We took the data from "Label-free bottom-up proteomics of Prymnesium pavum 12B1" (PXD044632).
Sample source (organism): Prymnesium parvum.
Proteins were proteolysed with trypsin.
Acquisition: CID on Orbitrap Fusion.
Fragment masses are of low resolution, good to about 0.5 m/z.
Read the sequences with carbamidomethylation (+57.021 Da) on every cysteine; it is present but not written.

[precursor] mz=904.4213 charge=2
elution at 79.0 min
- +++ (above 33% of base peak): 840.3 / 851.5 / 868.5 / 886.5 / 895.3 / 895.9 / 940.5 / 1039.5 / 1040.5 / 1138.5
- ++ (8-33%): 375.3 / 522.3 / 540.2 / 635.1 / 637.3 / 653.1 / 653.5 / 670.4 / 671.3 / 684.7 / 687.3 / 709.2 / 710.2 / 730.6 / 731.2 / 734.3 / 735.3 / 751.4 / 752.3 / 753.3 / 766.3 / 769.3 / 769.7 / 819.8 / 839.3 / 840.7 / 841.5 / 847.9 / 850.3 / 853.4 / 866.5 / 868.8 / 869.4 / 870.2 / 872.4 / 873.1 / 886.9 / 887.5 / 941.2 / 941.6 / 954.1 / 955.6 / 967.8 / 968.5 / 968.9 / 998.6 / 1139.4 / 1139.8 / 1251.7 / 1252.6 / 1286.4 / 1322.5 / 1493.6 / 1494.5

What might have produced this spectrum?
NAEGGGALVVSSEDFEAR (prob. 99%)

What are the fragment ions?
  375.3 y3
  522.3 y4
  540.2 b7-NH3
  637.3 y5
  670.4 b8
  751.4 b9-H2O
  766.3 y6
  769.3 b9
  853.4 y7
  868.5 b10
  895.3 precursor-H2O²⁺
  940.5 y8
  955.6 b11
  1039.5 y9
  1040.5 y9 iso1
  1138.5 y10
  1139.4 y10 iso1
  1251.7 y11
  1252.6 y11 iso1
  1322.5 y12
  1493.6 y15
  1494.5 y15 iso1

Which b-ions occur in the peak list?
b8, b9, b10 and b11.